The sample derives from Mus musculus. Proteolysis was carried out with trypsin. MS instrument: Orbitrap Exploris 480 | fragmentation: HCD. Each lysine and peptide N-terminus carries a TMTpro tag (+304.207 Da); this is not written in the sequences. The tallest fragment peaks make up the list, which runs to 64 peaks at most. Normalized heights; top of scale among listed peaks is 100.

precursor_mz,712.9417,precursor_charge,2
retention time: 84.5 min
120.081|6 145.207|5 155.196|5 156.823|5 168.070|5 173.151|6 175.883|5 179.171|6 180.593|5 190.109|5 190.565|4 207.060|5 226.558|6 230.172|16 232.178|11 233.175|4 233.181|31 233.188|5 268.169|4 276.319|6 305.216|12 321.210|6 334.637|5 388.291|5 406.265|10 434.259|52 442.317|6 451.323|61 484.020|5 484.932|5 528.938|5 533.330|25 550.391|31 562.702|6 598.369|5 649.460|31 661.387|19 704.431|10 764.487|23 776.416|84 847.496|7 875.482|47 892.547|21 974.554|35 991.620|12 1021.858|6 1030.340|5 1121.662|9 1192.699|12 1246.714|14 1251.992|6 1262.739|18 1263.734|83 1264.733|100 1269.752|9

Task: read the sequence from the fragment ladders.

Since the precursor at m/z 712.9417 has charge 2+, its neutral mass is 1423.869 Da.

Series: y; read from: C-terminus; start: water plus a proton (19.018):
y1 451.323: +432.305 = K(+304.21)
y2 550.391: +99.068 = V
y3 649.460: +99.069 = V
y4 764.487: +115.027 = D
y5 892.547: +128.060 = Q
y6 991.620: +99.073 = V
Beyond the last y ion, up to the whole peptide (MH+): 433.26 = E with the terminal +304.21

b-ion series, N-terminus onward, starting at 1.007 (a proton):
b1 434.259: +433.252 = E with the terminal +304.21
b2 533.330: +99.071 = V
b3 661.387: +128.057 = Q
b4 776.416: +115.029 = D
b5 875.482: +99.066 = V
b6 974.554: +99.072 = V
Taking water and the last b ion from MH+ leaves 432.31 = K(+304.21)

The match is the peptide EVQDVVK. Its calculated mass is 1423.853 Da.

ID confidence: 90%
Ion assignments: y1 (451.32), y2 (550.39), y3 (649.46), y4 (764.49), y5 (892.55), y6 (991.62), b1 (434.26), b2 (533.33), b3 (661.39), b4 (776.42), b5 (875.48), b6 (974.55), a1 (406.27), p-17^2 (704.43), intact tag (305.22)